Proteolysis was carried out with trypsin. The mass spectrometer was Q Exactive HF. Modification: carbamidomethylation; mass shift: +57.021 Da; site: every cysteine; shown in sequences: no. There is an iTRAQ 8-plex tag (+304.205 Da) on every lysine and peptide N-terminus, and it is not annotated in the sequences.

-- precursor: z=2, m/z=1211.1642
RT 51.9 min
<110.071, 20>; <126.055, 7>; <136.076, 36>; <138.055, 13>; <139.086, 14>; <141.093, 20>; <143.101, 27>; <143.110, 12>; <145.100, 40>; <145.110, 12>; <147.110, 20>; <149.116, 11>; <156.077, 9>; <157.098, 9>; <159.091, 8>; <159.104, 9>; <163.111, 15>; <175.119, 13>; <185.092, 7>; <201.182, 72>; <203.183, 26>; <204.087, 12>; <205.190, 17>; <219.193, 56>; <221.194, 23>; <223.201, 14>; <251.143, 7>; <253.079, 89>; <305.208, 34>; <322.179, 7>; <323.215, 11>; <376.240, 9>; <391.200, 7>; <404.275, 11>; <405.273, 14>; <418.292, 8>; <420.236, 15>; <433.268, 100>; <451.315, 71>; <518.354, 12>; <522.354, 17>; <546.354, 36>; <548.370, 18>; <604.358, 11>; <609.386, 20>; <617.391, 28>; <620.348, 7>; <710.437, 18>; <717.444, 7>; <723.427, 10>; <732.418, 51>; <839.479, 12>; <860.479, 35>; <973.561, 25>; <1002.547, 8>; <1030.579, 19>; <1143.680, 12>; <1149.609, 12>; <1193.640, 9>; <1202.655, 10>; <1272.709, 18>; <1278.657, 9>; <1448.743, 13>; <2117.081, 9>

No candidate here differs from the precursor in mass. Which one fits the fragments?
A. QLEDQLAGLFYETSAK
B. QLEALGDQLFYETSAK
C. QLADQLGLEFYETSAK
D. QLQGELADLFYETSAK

C fits best.

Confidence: confident, 99%
Assigned peaks: 136.076: imm Y, 405.273: a1+, 433.268: b1+, 451.315: y1+, 518.354: a2+, 522.354: y2+, 546.354: b2+, 609.386: y3+, 617.391: b3+, 710.437: y4+, 732.418: b4+, 839.479: y5+, 860.479: b5+, 973.561: b6+, 1002.547: y6+, 1030.579: b7+, 1143.680: b8+, 1149.609: y7+, 1202.655: p-NH3++, 1272.709: b9+, 1278.657: y8+, 1448.743: y10+